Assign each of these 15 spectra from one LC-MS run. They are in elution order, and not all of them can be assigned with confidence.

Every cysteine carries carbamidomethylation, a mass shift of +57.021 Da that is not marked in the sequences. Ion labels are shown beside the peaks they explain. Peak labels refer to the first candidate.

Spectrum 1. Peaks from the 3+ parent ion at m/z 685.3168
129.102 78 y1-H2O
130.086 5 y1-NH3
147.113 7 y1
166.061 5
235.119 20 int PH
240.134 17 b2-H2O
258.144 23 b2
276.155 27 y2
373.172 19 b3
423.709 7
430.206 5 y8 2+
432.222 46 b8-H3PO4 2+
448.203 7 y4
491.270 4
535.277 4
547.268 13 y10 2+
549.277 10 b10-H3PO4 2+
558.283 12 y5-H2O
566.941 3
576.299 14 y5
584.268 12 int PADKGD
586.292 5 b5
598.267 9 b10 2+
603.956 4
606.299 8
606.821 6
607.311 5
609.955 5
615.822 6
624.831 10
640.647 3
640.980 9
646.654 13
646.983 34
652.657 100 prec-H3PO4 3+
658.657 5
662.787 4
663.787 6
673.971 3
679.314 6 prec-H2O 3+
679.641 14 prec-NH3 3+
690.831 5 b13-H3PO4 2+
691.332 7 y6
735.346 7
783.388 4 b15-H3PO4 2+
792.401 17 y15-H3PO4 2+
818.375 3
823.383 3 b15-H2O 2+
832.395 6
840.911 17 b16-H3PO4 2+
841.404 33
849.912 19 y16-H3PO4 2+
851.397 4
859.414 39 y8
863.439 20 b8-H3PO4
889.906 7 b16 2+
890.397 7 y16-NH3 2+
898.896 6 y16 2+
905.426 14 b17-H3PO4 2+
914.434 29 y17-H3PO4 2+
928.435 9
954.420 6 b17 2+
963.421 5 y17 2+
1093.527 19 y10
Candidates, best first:
- KEDGRPPT[Phospho]PHPADKGDEK [95%]
Intensity explained: 76%; Protein match: Filensin (BFSP1, Q06002)

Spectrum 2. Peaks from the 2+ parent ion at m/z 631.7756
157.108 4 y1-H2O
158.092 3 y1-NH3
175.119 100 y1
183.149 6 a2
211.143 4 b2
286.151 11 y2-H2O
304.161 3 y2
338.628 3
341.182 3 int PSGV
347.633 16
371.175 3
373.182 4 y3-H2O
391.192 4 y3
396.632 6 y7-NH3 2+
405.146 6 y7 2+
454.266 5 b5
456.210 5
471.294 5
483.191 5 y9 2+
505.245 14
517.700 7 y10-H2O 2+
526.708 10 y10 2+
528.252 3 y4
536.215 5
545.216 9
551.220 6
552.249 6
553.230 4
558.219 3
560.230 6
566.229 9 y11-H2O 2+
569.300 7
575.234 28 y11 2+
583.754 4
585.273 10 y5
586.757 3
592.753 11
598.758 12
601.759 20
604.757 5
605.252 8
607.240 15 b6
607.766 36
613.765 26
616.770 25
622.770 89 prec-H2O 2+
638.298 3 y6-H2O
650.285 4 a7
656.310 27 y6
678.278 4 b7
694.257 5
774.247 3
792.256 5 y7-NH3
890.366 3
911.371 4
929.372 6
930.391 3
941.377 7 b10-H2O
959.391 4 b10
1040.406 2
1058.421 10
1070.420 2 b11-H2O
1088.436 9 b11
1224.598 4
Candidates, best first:
- IPSGVDAGHSER with a calcium ion in place of two protons (+37.947 Da) (unlocalised) [90%]
Protein match: Alpha-crystallin A chain (CRYAA, P02470)

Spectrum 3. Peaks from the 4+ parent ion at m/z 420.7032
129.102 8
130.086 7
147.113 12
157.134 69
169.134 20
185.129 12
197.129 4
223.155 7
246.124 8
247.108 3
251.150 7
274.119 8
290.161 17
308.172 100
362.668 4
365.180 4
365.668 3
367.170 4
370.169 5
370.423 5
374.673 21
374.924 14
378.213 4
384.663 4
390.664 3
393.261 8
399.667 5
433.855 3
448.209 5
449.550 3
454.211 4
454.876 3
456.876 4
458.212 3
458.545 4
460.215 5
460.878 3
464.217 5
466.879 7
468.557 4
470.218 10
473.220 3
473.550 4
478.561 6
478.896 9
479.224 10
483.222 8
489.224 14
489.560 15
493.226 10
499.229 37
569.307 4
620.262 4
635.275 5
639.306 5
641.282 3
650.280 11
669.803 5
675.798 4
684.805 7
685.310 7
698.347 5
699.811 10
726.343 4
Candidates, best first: no reliable match

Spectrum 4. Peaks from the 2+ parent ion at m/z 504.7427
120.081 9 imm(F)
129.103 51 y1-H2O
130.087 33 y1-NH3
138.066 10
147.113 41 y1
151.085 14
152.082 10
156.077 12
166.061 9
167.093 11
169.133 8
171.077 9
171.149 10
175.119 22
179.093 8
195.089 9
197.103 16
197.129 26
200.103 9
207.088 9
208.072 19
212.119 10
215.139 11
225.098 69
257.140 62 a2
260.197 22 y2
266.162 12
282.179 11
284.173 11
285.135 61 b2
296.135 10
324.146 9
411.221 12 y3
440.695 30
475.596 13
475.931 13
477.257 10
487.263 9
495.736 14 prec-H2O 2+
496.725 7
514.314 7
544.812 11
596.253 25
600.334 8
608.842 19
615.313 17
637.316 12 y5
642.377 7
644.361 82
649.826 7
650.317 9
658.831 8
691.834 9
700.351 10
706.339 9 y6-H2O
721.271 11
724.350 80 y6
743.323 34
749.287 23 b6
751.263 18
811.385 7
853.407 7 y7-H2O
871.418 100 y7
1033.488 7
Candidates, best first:
- HFSPEELK, carrying a sodium ion in place of a proton (+21.982 Da) at an undetermined site [90%]
Protein match: Alpha-crystallin B chain (CRYAB, P02510)

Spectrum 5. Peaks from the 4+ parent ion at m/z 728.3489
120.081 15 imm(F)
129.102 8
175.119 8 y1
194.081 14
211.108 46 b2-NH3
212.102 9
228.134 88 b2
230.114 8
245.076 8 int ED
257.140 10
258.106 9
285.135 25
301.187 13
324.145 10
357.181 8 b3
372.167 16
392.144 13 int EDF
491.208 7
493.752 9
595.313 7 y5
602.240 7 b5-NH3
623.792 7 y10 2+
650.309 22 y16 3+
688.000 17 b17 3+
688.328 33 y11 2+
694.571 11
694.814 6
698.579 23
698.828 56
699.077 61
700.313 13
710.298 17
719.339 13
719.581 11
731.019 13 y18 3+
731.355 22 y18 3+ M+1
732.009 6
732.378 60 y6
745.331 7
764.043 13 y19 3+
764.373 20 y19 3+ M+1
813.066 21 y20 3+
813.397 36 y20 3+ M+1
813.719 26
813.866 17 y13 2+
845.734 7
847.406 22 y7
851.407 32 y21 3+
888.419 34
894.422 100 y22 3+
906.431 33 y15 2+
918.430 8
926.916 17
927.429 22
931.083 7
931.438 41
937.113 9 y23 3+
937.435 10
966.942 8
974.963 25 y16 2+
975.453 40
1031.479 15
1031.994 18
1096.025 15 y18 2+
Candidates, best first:
- VQEDFVEIHGKHNERQDDHGYISR isolated at M+2 [99%]
Intensity explained: 54%; Protein match: Alpha-crystallin A chain (CRYAA, P02470)

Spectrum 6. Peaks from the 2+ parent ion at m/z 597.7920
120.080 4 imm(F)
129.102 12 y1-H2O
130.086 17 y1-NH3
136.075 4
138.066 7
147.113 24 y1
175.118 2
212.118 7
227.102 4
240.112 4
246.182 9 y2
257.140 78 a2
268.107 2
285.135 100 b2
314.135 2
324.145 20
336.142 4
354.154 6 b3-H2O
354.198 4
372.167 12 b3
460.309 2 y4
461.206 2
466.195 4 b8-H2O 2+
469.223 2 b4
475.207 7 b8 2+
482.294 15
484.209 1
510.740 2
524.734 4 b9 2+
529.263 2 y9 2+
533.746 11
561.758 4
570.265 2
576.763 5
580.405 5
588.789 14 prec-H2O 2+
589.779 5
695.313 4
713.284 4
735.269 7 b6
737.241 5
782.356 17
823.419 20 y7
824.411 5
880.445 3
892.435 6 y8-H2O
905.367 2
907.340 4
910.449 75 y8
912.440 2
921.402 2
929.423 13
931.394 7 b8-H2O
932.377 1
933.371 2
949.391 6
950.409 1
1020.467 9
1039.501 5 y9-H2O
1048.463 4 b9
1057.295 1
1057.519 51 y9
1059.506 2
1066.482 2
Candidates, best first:
- HFSPEDLTVK with a sodium ion in place of a proton (+21.982 Da); the site is not settled [90%]
Protein match: Alpha-crystallin A chain (CRYAA, P02470)

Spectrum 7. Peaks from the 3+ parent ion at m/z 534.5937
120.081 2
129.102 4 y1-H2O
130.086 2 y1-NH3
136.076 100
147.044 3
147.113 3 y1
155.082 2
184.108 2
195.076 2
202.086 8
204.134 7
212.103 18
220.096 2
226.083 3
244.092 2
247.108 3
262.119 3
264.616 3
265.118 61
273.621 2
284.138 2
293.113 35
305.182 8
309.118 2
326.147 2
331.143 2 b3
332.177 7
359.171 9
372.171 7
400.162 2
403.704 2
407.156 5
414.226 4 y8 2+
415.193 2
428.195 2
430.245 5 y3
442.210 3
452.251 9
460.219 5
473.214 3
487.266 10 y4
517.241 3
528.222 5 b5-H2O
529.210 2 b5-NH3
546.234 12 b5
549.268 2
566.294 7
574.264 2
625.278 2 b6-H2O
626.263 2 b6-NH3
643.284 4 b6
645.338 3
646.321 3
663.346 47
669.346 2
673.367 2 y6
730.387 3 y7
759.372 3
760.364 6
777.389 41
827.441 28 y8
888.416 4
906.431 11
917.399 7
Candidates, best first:
- MAQTNPMPGSVGPWK isolated at M+1 [99%]
Intensity explained: 17%; Protein match: Beta-crystallin A3 (CRYBA1, P11843)

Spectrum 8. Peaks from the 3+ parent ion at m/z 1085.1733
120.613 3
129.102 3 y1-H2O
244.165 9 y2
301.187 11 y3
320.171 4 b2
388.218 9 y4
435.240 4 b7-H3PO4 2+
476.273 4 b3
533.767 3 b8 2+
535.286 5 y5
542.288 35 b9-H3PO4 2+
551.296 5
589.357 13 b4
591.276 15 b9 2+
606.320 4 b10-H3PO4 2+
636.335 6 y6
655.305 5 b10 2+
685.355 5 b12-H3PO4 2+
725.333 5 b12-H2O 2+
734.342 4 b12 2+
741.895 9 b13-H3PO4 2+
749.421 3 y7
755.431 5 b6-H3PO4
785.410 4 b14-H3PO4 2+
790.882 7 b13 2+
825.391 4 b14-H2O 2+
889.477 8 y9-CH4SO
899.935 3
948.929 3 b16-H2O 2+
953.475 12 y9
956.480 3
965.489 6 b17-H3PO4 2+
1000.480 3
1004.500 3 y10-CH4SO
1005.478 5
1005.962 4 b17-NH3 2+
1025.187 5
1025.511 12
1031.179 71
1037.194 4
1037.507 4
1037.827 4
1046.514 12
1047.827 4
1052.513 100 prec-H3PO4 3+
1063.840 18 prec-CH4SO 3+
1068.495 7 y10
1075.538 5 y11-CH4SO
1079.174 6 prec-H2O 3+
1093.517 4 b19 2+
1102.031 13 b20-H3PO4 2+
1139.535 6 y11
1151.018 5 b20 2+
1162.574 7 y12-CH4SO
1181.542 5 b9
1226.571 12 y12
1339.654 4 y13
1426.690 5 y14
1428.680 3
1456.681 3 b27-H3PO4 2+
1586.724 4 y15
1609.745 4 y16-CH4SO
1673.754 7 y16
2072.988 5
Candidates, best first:
- RYRLPS[Phospho]NVDQSALSCSLSADGM[Oxidation]LTFSGPK [98%]
Intensity explained: 74%; Protein match: Alpha-crystallin A chain (CRYAA, P02470)

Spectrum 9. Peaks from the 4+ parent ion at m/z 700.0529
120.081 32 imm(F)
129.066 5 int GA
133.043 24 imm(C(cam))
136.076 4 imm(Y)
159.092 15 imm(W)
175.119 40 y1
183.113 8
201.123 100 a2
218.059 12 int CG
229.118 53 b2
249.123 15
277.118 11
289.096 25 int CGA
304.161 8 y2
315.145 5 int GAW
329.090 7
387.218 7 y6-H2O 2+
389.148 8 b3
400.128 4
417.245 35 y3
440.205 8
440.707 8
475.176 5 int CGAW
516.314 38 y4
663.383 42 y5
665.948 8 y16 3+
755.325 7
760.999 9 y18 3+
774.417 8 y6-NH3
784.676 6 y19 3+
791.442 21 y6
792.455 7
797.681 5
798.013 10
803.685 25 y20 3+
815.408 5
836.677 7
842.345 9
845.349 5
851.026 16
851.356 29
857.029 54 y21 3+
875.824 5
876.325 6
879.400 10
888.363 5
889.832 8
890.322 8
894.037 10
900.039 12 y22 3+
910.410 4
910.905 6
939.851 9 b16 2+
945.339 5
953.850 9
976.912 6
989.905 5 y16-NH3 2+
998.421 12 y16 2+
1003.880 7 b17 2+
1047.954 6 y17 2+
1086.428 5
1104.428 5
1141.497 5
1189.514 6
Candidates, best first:
- VECGAWVGYEHTSFCGQQFVLER plus a calcium ion in place of two protons (+37.947 Da), site not determined [90%]
Protein match: Beta-crystallin A3 (CRYBA1, P11843)

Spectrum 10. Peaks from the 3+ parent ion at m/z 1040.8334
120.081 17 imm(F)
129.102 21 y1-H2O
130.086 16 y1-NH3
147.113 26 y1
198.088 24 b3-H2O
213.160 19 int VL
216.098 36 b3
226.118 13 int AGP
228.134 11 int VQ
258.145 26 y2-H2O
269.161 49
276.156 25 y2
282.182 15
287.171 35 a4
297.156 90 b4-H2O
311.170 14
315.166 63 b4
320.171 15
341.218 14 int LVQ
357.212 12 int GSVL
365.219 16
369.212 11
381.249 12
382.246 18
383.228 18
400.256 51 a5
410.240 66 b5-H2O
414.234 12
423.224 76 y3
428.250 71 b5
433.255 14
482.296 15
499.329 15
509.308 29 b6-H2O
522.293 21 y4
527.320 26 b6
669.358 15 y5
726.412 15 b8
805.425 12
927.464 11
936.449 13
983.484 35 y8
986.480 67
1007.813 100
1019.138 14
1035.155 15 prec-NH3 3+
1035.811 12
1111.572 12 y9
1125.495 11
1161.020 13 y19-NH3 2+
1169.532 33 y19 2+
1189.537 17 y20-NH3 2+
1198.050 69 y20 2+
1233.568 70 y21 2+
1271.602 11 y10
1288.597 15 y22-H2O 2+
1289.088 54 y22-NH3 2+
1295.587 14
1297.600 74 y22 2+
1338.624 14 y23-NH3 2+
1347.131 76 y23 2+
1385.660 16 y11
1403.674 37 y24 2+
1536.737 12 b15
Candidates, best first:
- AGSVLVQAGPWVGYEQANCKGEQFVFEK with a sodium ion in place of a proton (+21.982 Da) (unlocalised) [90%]
Protein match: Beta-crystallin B2 (CRYBB2, P02522)

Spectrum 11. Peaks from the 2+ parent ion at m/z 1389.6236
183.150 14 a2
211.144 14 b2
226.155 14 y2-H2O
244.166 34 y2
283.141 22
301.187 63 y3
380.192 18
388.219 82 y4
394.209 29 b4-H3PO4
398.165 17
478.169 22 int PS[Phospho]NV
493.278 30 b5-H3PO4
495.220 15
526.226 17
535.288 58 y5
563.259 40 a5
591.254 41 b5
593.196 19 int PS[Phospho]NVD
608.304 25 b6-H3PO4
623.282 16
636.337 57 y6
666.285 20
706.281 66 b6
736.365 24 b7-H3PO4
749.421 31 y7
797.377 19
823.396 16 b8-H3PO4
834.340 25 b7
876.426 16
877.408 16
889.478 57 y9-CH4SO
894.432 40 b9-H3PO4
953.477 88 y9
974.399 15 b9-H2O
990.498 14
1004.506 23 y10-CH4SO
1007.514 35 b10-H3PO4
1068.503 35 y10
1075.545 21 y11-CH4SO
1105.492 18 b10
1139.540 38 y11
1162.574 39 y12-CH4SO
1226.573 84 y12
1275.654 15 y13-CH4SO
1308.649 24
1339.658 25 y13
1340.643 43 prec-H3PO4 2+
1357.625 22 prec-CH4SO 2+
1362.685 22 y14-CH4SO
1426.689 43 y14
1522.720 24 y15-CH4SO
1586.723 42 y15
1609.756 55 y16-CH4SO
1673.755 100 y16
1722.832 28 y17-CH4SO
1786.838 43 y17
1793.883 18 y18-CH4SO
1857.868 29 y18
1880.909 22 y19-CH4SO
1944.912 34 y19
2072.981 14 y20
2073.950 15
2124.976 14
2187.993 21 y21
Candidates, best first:
- LPS[Phospho]NVDQSALSCSLSADGM[Oxidation]LTFSGPK [99%]
Intensity explained: 88%; Protein match: Alpha-crystallin A chain (CRYAA, P02470)

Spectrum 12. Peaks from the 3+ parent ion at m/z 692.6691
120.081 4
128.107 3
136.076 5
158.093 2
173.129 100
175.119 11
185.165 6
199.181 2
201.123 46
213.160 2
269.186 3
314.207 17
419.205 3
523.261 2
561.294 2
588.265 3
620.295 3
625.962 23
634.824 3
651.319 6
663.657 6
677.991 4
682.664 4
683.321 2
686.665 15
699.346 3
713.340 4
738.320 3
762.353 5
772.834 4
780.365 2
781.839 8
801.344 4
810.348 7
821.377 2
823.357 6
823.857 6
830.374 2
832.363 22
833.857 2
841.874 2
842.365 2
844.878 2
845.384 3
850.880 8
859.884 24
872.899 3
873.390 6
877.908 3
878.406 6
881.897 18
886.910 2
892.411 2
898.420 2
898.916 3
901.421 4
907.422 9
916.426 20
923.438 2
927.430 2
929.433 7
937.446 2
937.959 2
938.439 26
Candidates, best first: none found

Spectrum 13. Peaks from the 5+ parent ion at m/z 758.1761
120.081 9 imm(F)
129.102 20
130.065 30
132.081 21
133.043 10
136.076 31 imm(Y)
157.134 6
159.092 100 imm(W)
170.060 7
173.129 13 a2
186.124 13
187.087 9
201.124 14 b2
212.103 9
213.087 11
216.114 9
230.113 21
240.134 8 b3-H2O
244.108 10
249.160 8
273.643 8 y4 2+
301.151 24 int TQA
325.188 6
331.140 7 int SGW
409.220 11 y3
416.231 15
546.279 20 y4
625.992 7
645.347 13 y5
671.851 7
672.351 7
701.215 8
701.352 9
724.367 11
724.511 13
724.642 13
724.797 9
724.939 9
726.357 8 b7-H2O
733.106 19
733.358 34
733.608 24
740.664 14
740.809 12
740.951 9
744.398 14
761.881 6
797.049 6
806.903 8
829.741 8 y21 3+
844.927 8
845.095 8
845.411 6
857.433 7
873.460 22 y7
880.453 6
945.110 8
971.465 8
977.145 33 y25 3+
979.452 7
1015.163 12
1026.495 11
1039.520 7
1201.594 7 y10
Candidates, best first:
- ISGWTQALPDMVVSHLFGKEEMQN[Deamidated]NVEVVHAYR isolated at M+1 [55%]
- ISGWTQALPDMVVSHLFGKEEMQNN[Deamidated]VEVVHAYR isolated at M+1 [35%]
Protein match: Protein NDRG1 (NDRG1, Q3SYX0)

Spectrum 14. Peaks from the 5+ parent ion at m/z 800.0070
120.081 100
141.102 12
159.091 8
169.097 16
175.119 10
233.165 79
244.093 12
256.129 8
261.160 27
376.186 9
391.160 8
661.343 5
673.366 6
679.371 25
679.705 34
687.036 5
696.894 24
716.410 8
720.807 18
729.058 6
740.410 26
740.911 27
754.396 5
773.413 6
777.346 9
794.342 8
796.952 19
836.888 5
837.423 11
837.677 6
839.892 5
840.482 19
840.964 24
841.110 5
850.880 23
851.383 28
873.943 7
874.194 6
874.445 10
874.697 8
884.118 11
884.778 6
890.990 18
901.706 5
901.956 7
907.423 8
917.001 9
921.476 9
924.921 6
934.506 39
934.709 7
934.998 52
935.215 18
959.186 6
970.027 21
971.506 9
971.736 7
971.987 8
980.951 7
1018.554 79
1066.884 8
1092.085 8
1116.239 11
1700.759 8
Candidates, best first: no confident match

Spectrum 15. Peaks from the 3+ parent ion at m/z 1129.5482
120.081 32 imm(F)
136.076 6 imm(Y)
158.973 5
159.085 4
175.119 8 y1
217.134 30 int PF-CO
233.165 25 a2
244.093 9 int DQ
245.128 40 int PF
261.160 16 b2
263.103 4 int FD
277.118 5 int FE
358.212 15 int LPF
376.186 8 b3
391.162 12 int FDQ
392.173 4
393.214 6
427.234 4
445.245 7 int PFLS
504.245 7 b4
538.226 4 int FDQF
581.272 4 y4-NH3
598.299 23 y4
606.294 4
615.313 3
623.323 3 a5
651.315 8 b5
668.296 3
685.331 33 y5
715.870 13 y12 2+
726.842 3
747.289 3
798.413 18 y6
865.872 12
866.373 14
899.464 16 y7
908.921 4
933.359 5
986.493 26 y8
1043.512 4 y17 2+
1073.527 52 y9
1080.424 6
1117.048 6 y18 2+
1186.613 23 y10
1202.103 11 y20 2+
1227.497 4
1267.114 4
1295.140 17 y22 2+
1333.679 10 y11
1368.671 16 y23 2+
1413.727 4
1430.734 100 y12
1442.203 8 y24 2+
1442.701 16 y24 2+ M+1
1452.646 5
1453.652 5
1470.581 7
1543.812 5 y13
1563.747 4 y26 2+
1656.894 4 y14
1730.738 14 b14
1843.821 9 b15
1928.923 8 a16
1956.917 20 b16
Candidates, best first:
- LFDQFFGEGLFEYDLLPFLSSTISPYYR and a sodium ion in place of a proton (+21.982 Da), position not fixed by the fragments [90%]
Protein match: Alpha-crystallin A chain (CRYAA, P02470)

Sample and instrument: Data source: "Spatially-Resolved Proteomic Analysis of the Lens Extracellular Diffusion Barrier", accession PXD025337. Taxon: Bos taurus. The study characterises proteins that may form the extracellular diffusion barrier in the bovine lens. Three regions of the lens cortex, defined by dye penetration, were isolated by laser capture microdissection. Soluble and insoluble protein fractions from each region were compared by quantitative proteomics. Laser capture microdissection of three cortical regions; soluble and insoluble fractions prepared; reduction, alkylation, Lys-C/trypsin digestion; LC-MS/MS on Q Exactive Plus. Conditions of this sample: material: lens cortex (laser capture microdissected). Protease used: trypsin. Measured on Q Exactive Plus (HCD).